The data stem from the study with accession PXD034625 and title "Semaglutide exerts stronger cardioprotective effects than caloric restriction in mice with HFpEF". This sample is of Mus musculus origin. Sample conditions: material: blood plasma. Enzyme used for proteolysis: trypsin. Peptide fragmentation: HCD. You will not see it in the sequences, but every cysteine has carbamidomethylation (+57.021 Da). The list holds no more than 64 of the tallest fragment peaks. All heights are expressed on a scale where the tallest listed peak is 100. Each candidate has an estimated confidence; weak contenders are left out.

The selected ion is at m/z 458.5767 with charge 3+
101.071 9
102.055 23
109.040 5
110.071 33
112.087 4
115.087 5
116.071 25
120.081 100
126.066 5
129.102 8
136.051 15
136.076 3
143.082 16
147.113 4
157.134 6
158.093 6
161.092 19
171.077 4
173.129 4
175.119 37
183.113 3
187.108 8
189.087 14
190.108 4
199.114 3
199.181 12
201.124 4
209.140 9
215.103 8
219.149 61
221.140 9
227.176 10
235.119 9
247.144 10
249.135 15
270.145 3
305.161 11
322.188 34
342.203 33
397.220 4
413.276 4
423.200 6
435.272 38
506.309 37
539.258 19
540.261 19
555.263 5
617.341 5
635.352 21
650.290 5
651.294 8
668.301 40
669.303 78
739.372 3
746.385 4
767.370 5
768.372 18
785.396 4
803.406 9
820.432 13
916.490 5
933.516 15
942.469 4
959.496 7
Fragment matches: imm Q = 101.07; imm E = 102.06; imm H = 110.07; imm R-NH3 = 112.09; imm F = 120.08; y1-NH3 = 158.09; a2 = 161.09; b2-H2O = 171.08; int TV-CO = 173.13; y1 = 175.12; int TV-H2O = 183.11; b2 = 189.09; int TV = 201.12; b3-H2O = 270.15; y2-NH3 = 305.16; y2 = 322.19; b4-H2O = 423.20; y3 = 435.27; y4 = 506.31; y5-H2O = 617.34; y5 = 635.35; b7 = 739.37; y6-NH3 = 746.39; y7-NH3 = 803.41; y7 = 820.43; y8-NH3 = 916.49; y8 = 933.52
Ranked matches: {"STVH(ox)LGQEAIFR": "likely"}
Measured neutral mass: 1372.708 Da